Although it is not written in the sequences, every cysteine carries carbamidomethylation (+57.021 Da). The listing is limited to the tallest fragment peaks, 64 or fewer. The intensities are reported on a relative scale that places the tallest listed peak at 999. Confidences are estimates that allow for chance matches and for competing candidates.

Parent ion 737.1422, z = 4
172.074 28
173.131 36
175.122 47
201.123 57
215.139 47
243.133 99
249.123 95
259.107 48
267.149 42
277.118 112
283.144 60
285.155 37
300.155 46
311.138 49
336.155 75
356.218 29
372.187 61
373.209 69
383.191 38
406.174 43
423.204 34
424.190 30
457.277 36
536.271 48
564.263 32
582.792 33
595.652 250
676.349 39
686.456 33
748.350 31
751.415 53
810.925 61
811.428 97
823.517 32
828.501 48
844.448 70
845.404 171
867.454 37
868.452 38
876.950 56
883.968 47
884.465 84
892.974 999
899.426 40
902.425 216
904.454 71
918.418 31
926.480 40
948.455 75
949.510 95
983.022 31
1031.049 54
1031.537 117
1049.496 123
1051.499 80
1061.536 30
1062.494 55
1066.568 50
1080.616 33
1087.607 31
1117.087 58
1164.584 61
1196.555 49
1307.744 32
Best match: LSNGIEVTAYIPGEGHNLQEHSIVLVR 99%
PTMs: none | Molecular formula: C130H209N37O41 | Calculated monoisotopic mass: 2944.5407 Da | Intensity explained: 51% | Cleavages seen: 14 of 26 | Organism: Aquifex aeolicus | Precursor neutral mass: 2944.540 Da | Order taken from the database: L1-S2, N3-G4, I5-V7, G13-E14, G15-H16, N17-L18, Q19-E20, S22-V26
Interpreted peaks: 892.974: y16 2+, 595.652: y16 3+, 243.133: IE internal, 949.510: y17 2+, 884.465: y16-NH3 2+, 336.155: TAY internal, 844.448: y15 2+, 372.187: b4, 1117.087: y20 2+, 201.123: b2, 1031.049: y18 2+, 751.415: y13 2+, 1066.568: y19 2+, 175.122: y1, 883.968: y16-H2O 2+, 215.139: IE-CO internal, 300.155: GIE internal, 868.452: b9-H2O isotope, 285.155: NGI internal, 867.454: b9-H2O, 173.131: a2, 686.456: y6, 1080.616: y9, 1307.744: y11, 823.517: y7

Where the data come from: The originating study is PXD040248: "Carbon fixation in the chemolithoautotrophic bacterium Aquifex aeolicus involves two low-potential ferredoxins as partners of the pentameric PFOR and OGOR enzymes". Organism: Aquifex aeolicus. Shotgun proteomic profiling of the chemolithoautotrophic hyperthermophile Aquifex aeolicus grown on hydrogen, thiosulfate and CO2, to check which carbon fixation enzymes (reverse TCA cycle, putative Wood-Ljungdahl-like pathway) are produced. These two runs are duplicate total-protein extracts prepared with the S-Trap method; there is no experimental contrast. Sample conditions: strain: VF5; material: cells; medium: SME mineral medium with thiosulfate under H2/CO2; time: late exponential phase; extract: total protein extract (5% SDS), S-Trap digestion. The proteins were cleaved with trypsin. Acquired on Q Exactive with HCD.